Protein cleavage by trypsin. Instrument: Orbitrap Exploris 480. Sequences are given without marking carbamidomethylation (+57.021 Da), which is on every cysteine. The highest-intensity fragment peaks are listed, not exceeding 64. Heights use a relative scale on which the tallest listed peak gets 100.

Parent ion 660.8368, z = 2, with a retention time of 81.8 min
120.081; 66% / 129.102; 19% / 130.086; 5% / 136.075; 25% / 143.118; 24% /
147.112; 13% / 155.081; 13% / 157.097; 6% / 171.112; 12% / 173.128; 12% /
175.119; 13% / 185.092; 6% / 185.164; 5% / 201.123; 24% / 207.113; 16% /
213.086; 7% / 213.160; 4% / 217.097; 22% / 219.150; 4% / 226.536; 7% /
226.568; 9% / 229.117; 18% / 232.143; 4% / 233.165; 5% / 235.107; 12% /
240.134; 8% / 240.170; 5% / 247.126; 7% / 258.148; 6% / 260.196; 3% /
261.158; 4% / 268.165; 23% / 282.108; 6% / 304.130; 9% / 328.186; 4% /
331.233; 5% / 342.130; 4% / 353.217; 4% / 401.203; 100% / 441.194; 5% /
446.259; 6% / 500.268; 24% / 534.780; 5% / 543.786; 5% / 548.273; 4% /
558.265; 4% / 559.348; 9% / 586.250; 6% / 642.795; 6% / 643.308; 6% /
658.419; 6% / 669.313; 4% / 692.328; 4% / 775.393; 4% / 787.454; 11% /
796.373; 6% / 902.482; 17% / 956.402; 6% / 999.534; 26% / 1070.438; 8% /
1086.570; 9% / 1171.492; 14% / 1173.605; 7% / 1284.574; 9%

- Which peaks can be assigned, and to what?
  120.081 (imm. F) | 129.102 (y1-H2O) | 130.086 (y1-NH3) | 147.112 (y1) | 207.113 (a2) | 217.097 (b2-H2O) | 235.107 (b2) | 260.196 (y2) | 304.130 (b3-H2O) | 328.186 (int VLD) | 331.233 (y3) | 342.130 (int PDE) | 441.194 (int PDEV) | 446.259 (y4) | 500.268 (y9^2) | 534.780 (y10-H2O^2) | 543.786 (y10^2) | 559.348 (y5) | 658.419 (y6) | 787.454 (y7) | 902.482 (y8) | 999.534 (y9) | 1086.570 (y10) | 1173.605 (y11)

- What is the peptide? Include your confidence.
  1. FSSPDEVLDALK: 85%
2. FSSPDEVLDAIK: 10%
I/L variants: identical fragment masses.
Probable second peptide in the scan: GISIVEVLTNCHTYYGR, charge 3, m/z 661.33; its peaks: 171.112 (b2) | 175.119 (y1) | 558.265 (y4) | 796.373 (y6) | 956.402 (y7) | 1070.438 (y8) | 1171.492 (y9) | 1284.574 (y10)